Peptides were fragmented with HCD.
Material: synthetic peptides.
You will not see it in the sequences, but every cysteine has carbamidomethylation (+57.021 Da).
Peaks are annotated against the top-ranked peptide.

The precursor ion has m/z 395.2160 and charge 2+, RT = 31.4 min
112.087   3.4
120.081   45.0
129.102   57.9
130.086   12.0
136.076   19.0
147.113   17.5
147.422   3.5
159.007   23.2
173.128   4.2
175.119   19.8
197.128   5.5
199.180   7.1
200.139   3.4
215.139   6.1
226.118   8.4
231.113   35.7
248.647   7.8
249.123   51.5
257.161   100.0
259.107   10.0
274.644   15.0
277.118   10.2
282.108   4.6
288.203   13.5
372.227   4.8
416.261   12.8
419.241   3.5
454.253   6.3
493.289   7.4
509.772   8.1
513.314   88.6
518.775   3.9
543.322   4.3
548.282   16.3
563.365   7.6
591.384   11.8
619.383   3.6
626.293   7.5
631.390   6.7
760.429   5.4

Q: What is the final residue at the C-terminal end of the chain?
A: Arginine (R)

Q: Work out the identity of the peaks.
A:
112.087 imm. R-NH3
120.081 imm. F
175.119 y1
226.118 internal-PQ
248.647 y4-NH3++
249.123 a2
257.161 y4++
259.107 b2-H2O
277.118 b2
288.203 y2
416.261 y3
513.314 y4

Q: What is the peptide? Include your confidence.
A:
1. EFPQIR, very likely

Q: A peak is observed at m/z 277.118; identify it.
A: m/z 277.118 is b2: the first 2 residues (EF), charge 1+.

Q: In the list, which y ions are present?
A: y1, y2, y3 and y4.

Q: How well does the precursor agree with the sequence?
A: The expected m/z is 395.2163, making the error -0.8 ppm.

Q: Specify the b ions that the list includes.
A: b2.